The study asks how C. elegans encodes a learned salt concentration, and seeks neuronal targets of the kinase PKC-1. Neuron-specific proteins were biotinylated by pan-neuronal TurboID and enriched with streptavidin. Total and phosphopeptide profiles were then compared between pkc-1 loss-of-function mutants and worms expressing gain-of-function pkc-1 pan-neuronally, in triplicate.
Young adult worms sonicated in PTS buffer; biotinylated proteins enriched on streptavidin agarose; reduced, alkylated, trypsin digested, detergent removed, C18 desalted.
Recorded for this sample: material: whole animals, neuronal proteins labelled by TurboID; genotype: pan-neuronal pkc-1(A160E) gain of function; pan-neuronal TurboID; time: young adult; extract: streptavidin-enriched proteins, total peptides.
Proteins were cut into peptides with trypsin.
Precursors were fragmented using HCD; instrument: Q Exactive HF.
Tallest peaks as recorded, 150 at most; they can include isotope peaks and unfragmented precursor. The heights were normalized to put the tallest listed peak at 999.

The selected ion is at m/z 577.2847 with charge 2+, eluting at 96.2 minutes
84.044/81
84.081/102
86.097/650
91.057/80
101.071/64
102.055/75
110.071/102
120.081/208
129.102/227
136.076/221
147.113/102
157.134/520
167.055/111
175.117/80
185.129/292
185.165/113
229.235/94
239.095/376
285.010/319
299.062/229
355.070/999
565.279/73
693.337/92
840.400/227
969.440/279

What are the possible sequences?
ALEFQNFER
Certainty: near certain

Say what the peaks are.
84.044: imm(E-H2O); 86.097: imm(L/I); 101.071: imm(Q); 102.055: imm(E); 120.081: imm(F); 157.134: a2; 175.117: y1; 185.129: b2; 565.279: y4; 693.337: y5; 840.400: y6; 969.440: y7

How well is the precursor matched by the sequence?
Compared with the calculated m/z (577.2855), the error amounts to -1.3 ppm.

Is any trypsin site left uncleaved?
No.

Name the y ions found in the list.
y1, y4, y5, y6 and y7.

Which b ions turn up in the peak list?
b2.